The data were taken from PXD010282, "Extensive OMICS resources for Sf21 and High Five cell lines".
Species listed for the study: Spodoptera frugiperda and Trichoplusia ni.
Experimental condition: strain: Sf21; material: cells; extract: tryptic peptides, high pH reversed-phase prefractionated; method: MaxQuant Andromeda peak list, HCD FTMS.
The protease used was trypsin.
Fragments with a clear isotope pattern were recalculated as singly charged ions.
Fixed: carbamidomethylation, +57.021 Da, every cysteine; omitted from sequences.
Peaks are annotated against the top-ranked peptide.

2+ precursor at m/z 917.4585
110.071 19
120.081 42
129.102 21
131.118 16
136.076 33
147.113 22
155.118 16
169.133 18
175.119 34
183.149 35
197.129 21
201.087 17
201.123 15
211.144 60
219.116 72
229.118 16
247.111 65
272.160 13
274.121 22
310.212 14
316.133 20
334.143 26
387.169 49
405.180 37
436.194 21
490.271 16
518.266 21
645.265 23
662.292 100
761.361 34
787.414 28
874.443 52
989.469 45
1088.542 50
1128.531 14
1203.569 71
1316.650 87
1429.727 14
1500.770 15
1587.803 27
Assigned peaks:
175.119	y1
436.194	y3
662.292	y5
761.361	y6
874.443	y7
989.469	y8
1088.542	y9
1203.569	y10
1316.650	y11
1429.727	y12
1500.770	y13
1587.803	y14
247.111	b2
334.143	b3
405.180	b4
518.266	b5
645.265	y5-NH3
316.133	b3-H2O
387.169	b4-H2O
219.116	a2
490.271	a5
169.133	internal-VP-CO
197.129	internal-VP
201.123	internal-ID-CO
229.118	internal-ID
272.160	internal-SAI
310.212	internal-IVP
Top hit: M[Oxidation]VSAIIDVDIVPETCR, 99%
PTMs: oxidation on M1 | Chemical formula: C77H132N20O27S2 | Mass error: +0.7 ppm | Backbone bonds with an ion: 12 of 15 | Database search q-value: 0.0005 | Precursor neutral mass: 1832.902 Da